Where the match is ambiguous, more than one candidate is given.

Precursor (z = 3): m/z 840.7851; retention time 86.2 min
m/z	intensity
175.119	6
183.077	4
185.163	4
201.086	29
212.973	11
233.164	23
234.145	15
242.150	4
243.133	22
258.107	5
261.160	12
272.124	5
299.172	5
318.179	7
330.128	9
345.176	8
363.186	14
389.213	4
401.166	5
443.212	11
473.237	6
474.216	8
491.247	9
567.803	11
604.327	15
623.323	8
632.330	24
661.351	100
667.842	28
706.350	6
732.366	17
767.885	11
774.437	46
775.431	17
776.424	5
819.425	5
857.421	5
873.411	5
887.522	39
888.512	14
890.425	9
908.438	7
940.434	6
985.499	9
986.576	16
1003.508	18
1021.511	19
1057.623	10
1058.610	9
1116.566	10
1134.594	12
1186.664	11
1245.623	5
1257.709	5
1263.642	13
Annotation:
ion	m/z
EA-18 internal	183.077
EA internal	201.086
a2	233.164
y2	234.145
LQ internal	242.150
LE internal	243.133
QE internal	258.107
b2	261.160
AEA internal	272.124
GLQ internal	299.172
b3	318.179
EAE internal	330.128
y3-18	345.176
y3	363.186
b4	389.213
EAEA internal	401.166
LEAE internal	443.212
y4-18	473.237
y4-17	474.216
y4	491.247
y5	604.327
y6	661.351
b7	706.350
y7	774.437
y8	887.522
b9-18	890.425
b9	908.438
y9	986.576
b10-18	1003.508
b10	1021.511
y10	1057.623
b11	1134.594
y11	1186.664
b12-18	1245.623
y12	1257.709
b12	1263.642
What it could be:
- FLGATTDTTILEAEAVLLGLQESK [99%]
Elemental formula: C112H186N26O39
Explained intensity: 72%
Bond coverage: 18 of 23
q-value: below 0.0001
Protein match: Small ribosomal subunit protein bS1m (MRPS28, P82928)
Species: Bos taurus
Residues the ladder does not order: F1-L2, T5-D7, S23-K24

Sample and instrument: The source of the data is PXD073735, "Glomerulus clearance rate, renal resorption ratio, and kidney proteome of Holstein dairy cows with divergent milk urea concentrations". In terms of species, the sample is from Bos taurus. The sample: strain: German Holstein; material: kidney cortex and medulla; medium: total mixed ration, 15% crude protein. Proteolytic enzyme: trypsin. Instrument for these spectra: Q Exactive HF.